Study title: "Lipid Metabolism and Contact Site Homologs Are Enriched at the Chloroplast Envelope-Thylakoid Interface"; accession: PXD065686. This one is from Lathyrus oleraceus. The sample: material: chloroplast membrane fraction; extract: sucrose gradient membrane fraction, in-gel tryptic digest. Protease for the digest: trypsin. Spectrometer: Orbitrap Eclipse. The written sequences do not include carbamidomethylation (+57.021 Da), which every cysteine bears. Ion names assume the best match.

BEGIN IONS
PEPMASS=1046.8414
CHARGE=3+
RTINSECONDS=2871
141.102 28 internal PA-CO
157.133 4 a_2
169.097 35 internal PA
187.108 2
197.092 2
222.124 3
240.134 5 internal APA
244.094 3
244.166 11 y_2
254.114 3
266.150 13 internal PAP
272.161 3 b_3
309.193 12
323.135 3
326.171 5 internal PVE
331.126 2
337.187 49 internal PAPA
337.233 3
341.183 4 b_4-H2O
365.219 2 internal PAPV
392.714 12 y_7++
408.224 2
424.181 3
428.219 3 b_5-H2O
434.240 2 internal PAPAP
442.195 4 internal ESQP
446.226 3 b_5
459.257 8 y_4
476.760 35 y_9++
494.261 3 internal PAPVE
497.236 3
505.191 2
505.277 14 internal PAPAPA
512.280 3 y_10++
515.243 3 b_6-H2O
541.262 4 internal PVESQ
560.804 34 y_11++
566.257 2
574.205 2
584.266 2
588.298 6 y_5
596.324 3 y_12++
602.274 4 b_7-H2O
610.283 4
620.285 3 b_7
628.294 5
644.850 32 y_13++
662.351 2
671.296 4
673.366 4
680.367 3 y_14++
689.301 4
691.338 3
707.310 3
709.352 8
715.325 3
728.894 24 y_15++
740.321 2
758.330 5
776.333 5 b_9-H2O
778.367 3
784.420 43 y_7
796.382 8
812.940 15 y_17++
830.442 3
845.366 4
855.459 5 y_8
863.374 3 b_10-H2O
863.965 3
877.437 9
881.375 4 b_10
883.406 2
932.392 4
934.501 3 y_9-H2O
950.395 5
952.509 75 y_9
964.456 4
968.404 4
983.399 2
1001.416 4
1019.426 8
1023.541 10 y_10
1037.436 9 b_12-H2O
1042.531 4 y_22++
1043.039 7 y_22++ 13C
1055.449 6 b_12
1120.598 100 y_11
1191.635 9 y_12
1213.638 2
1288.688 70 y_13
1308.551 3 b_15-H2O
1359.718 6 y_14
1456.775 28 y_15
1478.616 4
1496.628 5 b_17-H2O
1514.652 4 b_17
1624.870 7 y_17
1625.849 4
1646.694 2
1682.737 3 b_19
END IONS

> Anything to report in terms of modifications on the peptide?
Nope.

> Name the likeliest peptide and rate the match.
ALSSSSSSSSSSPSSSTPAPAPAPAPAPVESQPK (confident)

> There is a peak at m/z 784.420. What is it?
m/z 784.420 is labelled y_7, which refers to the last 7 residues (PVESQPK), charge 1+.

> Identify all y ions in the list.
y2, y4, y5, y7, y8, y9, y10, y11, y12, y13, y14, y15, y17 and y22.

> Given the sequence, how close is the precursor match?
The theoretical m/z is 1046.8406, which gives an error of +0.7 ppm.